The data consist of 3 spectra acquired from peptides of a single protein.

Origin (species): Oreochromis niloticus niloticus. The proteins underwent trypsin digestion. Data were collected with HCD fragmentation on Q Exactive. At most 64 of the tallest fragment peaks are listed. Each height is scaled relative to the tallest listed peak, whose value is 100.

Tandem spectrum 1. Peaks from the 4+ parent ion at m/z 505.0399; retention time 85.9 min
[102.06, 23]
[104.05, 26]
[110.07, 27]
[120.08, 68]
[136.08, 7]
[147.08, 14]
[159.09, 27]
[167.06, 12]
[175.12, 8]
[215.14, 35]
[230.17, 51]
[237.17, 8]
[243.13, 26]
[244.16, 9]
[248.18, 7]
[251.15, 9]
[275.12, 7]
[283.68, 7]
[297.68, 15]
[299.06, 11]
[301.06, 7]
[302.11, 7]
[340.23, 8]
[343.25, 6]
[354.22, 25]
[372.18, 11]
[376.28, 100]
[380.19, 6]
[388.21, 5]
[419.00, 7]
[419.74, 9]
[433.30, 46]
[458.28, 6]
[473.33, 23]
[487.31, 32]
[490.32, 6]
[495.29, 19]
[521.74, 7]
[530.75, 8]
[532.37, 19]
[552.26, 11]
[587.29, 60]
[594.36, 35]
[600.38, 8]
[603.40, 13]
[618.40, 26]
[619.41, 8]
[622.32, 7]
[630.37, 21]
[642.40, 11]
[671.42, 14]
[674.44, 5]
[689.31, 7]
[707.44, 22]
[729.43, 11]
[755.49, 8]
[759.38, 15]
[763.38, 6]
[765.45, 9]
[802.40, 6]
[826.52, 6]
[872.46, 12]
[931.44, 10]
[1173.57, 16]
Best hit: LEELHHLWDLLLEK[+229.1629]
Certainty: almost certain, 99%
Peak assignments: y1 (376.28), y3 (618.40), b2 (243.13), b3 (372.18), b5 (622.32), b6 (759.38), b6++ (380.19), b7 (872.46), b9 (1173.57), b9++ (587.29), y2-H2O (487.31), y2-H2O++ (244.16), a2 (215.14), LHH internal (388.21), HLWD internal (552.26), imm E (102.06), imm H (110.07), imm W (159.09), intact tag (230.17)

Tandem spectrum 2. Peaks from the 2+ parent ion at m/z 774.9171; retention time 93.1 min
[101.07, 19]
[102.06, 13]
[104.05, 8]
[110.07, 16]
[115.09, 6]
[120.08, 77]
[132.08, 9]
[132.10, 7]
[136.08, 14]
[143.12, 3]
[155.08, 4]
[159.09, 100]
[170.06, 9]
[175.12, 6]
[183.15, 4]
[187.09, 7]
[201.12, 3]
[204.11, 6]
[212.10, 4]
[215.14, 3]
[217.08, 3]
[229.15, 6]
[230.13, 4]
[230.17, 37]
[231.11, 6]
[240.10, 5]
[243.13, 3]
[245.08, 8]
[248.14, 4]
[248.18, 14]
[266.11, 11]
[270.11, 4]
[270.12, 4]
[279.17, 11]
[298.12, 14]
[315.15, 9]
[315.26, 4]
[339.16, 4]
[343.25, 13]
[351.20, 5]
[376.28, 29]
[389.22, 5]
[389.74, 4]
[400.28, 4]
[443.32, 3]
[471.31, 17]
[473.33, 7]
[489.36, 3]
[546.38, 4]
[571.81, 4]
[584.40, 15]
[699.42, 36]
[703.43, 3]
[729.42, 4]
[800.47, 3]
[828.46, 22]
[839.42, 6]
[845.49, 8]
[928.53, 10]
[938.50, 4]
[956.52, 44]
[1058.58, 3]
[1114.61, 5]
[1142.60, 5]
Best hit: [+229.1629]-LGALDEQWQFL
Certainty: almost certain, 99%
Peak assignments: y1 (132.10), y2 (279.17), b1 (343.25), b2 (400.28), b3 (471.31), b4 (584.40), b5 (699.42), b6 (828.46), b7 (956.52), b8 (1142.60), y3-H2O (389.22), a1 (315.26), a3 (443.32), a6 (800.47), a7 (928.53), a8 (1114.61), DE-CO internal (217.08), DE internal (245.08), QW internal (315.15), imm Q (101.07), imm E (102.06), imm F (120.08), imm W (159.09), intact tag (230.17)

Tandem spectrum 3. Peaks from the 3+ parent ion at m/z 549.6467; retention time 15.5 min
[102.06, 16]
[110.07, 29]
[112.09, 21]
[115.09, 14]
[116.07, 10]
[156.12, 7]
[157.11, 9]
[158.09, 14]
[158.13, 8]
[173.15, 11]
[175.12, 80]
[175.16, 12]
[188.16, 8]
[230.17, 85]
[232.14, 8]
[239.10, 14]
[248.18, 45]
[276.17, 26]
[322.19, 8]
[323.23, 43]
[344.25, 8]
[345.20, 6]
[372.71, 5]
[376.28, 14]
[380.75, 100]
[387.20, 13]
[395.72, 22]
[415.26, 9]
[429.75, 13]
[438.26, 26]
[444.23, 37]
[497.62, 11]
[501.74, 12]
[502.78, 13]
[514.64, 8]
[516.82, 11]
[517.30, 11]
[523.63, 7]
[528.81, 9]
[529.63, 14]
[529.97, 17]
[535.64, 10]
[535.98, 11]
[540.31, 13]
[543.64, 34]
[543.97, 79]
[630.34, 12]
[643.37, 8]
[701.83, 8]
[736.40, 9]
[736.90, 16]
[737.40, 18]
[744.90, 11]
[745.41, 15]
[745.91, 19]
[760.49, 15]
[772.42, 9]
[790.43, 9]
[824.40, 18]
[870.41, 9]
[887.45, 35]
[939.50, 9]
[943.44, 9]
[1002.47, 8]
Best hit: [+229.1629]-RQEEN[+0.9840]DK[+229.1629]LR
Certainty: highly likely, 95%
Peak assignments: y1 (175.12), y3++ (323.23), y4 (760.49), y4++ (380.75), y5++ (438.26), y6++ (502.78), b3 (643.37), b3++ (322.19), b4 (772.42), b5 (887.45), b5++ (444.23), b6 (1002.47), b6++ (501.74), b8++ (736.90), y1-H2O (157.11), y1-NH3 (158.09), y5-NH3++ (429.75), b5-NH3 (870.41), prec-H2O+++ (543.64), prec-NH3+++ (543.97), imm E (102.06), imm R-NH3 (112.09), intact tag (230.17), b8++ iso1 (737.40)

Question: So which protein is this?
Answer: Spectrin alpha chain, non-erythrocytic 1 (SPTAN1, I3JZ89).